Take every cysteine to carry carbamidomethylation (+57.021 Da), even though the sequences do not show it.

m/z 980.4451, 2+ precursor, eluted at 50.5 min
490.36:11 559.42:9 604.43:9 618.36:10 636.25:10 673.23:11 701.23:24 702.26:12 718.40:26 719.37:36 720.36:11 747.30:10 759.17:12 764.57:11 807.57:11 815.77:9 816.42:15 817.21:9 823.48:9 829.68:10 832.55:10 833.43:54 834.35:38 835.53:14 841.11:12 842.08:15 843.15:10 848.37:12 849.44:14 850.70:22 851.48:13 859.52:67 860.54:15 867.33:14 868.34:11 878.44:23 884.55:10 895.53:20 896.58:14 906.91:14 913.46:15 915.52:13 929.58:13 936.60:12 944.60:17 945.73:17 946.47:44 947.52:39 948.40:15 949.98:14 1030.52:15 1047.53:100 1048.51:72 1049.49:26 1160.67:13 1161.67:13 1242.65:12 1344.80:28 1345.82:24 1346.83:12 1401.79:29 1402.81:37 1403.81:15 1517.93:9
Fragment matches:
- 490.36: y4
- 604.43: y5
- 718.40: y6
- 833.43: y7
- 946.47: y8
- 1047.53: y9
- 1160.67: y10
- 1344.80: y12
- 1401.79: y13
- 759.17: y14^2+
- 859.52: y16^2+
- 559.42: b5
- 913.46: b9
- 1242.65: b12
- 1030.52: y9-17
- 895.53: b9-18
- 896.58: b9-18 13C
- 1048.51: y9 13C
- 1345.82: y12 13C
Best candidate: IESNN[Deamidated]GPSLTLDNNDNNK (high); IESN[Deamidated]NGPSLTLDNNDNNK (very low)
The fragments leave the site open.
Modifications: deamidation on N5
Molecular formula: C78H126N24O35
Error: -3.1 ppm
Backbone bonds with an ion: 11 of 17
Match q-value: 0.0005
Source protein: DUF1410 domain-containing protein (mhp447, Q600K8)
Protein positions: 3186-3203
Organism: Mesomycoplasma hyopneumoniae
Order taken from the database: I1-E2, S3-N4, P7-S8, D15-K18

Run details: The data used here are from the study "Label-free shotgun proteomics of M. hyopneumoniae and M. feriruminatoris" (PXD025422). Organisms in this study: Mesomycoplasma hyopneumoniae 232 and Mycoplasma feriruminatoris. Protease: trypsin. MS/MS on LTQ Orbitrap Velos, fragmentation by CID. Low-resolution MS/MS; allow 0.5 m/z on fragment masses.